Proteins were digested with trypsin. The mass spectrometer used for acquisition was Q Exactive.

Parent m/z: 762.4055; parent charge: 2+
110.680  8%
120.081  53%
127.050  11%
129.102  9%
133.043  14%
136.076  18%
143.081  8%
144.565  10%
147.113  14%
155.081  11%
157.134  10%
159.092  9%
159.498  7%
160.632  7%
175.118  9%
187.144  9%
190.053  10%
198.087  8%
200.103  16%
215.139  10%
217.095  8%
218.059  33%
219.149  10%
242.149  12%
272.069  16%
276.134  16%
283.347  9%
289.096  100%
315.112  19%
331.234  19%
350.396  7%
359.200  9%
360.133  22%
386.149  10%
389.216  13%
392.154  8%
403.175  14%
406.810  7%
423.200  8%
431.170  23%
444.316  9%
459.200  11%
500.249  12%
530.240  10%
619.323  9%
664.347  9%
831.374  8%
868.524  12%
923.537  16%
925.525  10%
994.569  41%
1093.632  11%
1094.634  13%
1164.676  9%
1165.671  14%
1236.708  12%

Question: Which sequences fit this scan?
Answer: C(+57.02)GAAAVAGFFQILAK [99%]

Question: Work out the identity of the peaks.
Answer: 147.113 [y1 +K]; 331.234 [y3 +LA]; 444.316 [y4 +I]; 923.537 [y8]; 994.569 [y9 +A]; 1093.632 [y10 +V]; 1164.676 [y11 +A]; 218.059 [b2 +C(+57.02)G]; 289.096 [b3 +A]; 360.133 [b4 +A]; 431.170 [b5 +A]; 530.240 [b6 +V]; 129.102 [y1-H2O]; 133.043 [a1]; 403.175 [a5]; 143.081 [int(AA)]; 200.103 [int(GAA)]; 242.149 [int(QI)]; 276.134 [int(FQ)]; 389.216 [int(FQI)]; 423.200 [int(FFQ)]; 120.081 [immonium F]; 1094.634 [y10 isotope]

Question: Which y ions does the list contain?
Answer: y1, y3, y4, y8, y9, y10 and y11.

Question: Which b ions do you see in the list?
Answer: b2, b3, b4, b5 and b6.